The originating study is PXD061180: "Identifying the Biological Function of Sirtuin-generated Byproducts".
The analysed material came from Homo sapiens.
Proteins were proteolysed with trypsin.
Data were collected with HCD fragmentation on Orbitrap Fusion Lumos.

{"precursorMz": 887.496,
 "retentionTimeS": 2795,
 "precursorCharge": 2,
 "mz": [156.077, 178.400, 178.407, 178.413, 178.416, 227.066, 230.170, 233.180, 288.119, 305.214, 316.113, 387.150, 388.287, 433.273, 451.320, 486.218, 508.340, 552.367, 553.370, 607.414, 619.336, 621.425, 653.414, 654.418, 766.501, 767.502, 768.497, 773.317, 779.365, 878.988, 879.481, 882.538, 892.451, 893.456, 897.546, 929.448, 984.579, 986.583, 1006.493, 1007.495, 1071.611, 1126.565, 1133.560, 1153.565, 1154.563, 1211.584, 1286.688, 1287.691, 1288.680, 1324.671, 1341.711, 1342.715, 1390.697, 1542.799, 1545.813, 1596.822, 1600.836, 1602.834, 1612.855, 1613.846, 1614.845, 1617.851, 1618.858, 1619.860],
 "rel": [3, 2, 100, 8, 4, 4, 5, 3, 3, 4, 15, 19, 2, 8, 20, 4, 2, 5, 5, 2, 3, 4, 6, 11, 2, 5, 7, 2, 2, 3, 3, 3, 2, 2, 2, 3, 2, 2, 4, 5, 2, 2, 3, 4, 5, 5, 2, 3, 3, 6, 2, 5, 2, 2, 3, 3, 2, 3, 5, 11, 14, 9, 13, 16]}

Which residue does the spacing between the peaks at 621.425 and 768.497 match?
The residue matching the gap of 147.072 is phenylalanine (F), residue mass 147.068.

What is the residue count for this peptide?
10 residues.

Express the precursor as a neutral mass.
M = (m/z − 1.00728) × 2 = 1772.977 Da.

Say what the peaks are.
451.320 → y1+
621.425 → y3+
768.497 → y4+
882.538 → y5+
1341.711 → y9+
433.273 → b1+
619.336 → b3+
779.365 → b4+
892.451 → b5+
1006.493 → b6+
1153.565 → b7+
878.988 → parent-NH3++
305.214 → whole tag
1007.495 → b6+ iso1
1154.563 → b7+ iso1

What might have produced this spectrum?
[TMTpro]-QGEC[Carbamidomethyl]LNFGIK[TMTpro] [confident, 99%]

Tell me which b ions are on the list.
b1, b3, b4, b5, b6 and b7.